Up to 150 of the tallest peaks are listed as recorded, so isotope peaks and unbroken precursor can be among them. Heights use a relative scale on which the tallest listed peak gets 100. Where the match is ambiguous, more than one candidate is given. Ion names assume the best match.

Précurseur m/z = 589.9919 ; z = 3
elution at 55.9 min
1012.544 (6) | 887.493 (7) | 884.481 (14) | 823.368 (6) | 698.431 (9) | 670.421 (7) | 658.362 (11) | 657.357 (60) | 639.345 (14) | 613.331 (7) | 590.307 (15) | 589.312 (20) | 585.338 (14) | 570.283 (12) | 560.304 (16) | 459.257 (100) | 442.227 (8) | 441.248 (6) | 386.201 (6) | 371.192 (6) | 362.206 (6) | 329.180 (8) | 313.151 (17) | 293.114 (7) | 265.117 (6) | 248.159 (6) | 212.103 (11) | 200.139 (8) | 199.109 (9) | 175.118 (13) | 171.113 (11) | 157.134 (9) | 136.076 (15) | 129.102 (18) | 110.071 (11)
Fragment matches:
m/z 248.159: y2 +TK
m/z 362.206: y3 +N
m/z 459.257: y4 +P
m/z 560.304: y5 +T
m/z 657.357: y6 +P
m/z 329.180: y6²⁺
m/z 200.139: b2 +AK
m/z 585.338: b6
m/z 698.431: b7 +L
m/z 884.481: b9 +AD
m/z 1012.544: b11 +AG
m/z 129.102: y1-H2O
m/z 441.248: y4-H2O
m/z 442.227: y4-NH3
m/z 639.345: y6-H2O
m/z 670.421: a7
m/z 171.113: internal PT-CO
m/z 199.109: internal PT
m/z 212.103: internal PN
m/z 313.151: internal TPN
m/z 371.192: internal ALAD
m/z 386.201: internal NSLA
m/z 658.362: y6 iso1
Matches:
1. AKNSLALADAGVPTPNTK (prob. 0.99)
Mods: none
Calculated monoisotopic mass: 1766.9527 Da
Explained intensity: 75%
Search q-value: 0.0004
From protein: Lysine biosynthesis protein LysX (lysX, A0A558G954)
Taxon: Haloferax volcanii
Neutral mass: 1766.954 Da

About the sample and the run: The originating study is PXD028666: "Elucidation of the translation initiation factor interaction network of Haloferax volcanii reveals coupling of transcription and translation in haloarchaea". Organism(s): Haloferax volcanii. The proteins had been digested by trypsin. Run on LTQ Orbitrap Velos, fragmented with HCD.